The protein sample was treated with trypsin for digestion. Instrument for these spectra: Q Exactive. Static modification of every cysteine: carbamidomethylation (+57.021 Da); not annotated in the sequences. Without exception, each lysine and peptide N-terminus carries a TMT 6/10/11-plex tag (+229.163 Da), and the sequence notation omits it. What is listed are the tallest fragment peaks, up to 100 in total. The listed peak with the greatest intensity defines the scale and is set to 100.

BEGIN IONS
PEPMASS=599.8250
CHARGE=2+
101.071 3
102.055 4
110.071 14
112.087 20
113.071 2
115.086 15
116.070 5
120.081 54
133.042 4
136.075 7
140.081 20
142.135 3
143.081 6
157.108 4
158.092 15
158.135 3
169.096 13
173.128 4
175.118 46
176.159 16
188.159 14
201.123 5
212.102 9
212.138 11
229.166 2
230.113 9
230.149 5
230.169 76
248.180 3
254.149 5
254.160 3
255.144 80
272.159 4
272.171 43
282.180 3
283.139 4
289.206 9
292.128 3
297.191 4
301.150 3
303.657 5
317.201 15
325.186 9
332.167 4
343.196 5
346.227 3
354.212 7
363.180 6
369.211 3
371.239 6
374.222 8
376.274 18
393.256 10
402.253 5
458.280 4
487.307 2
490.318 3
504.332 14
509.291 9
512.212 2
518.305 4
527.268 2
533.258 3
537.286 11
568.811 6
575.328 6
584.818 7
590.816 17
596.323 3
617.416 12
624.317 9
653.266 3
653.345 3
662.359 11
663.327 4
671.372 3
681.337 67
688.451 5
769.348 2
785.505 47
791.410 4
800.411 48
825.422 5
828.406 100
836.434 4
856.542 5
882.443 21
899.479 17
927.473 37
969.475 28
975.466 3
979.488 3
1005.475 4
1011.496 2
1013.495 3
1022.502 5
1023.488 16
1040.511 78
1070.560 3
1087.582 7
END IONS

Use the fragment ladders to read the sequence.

The precursor at m/z 599.8250, charge 2+, has a neutral mass of 1197.635 Da.

From a start of water plus a proton (19.018), the y ions read from the C-terminal end:
y1 175.118: +156.100 = R
y2 272.171: +97.053 = P
y3 371.239: +99.068 = V
y4 518.305: +147.066 = F
y5 575.328: +57.023 = G
y6 662.359: +87.031 = S
y7 825.422: +163.063 = Y
y8 882.443: +57.021 = G
Beyond the last y ion, up to the whole peptide (MH+): 316.20 = S with the terminal +229.16

The b series goes from the N-terminus, and its starting value is a proton (1.007):
b1 317.201: +316.194 = S with the terminal +229.16
b2 374.222: +57.021 = G
b3 537.286: +163.064 = Y
b4 624.317: +87.031 = S
b5 681.337: +57.020 = G
b6 828.406: +147.069 = F
b7 927.473: +99.067 = V
The gap from the last b ion to the whole peptide (MH+, less water) is 253.16, which corresponds to a gap (could be P + R, in either order)

Assigned peptide SGYSGFVPR, theoretical mass 1197.635 Da.

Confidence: near certain
Peak identities: {"Imm-R-17": 112.09, "Imm-F": 120.08, "Imm-Y": 136.08, "y1-18": 157.11, "y1-17": 158.09, "y1": 175.12, "tag ion": 230.17, "y2-18": 254.16, "y2-17": 255.14, "y2": 272.17, "a1": 289.21, "int SGF": 292.13, "b1": 317.20, "a2": 346.23, "y3-17": 354.21, "y3": 371.24, "b2": 374.22, "a3": 509.29, "y4": 518.31, "b3": 537.29, "y5": 575.33, "precursor-18(2+)": 590.82, "a4": 596.32, "b4": 624.32, "a5": 653.35, "y6": 662.36, "b5-18": 663.33, "b5": 681.34, "a6": 800.41, "y7": 825.42, "b6": 828.41, "y8": 882.44, "a7": 899.48, "b7": 927.47}